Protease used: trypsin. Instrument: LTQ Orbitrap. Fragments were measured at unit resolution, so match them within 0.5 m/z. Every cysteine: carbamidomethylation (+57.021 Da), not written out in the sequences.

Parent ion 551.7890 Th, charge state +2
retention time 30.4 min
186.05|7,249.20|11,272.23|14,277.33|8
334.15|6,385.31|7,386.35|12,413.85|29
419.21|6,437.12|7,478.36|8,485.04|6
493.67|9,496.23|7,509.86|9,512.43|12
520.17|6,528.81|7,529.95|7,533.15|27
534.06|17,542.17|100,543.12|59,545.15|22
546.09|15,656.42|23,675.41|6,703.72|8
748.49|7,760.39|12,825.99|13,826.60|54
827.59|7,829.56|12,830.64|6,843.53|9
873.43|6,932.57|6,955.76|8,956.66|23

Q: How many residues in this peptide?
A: Residues: 9.

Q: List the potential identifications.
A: FEGLCHVIK
How sure: 99%
Close rivals: none in contention

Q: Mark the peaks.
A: 249.20 = a2, 277.33 = b2, 334.15 = b3, 385.31 = y6(2+), 413.85 = y7(2+), 656.42 = y5, 826.60 = y7, 827.59 = y7 M+1, 843.53 = b7, 955.76 = y8, 956.66 = b8

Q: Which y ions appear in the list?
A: y5, y6, y7 and y8.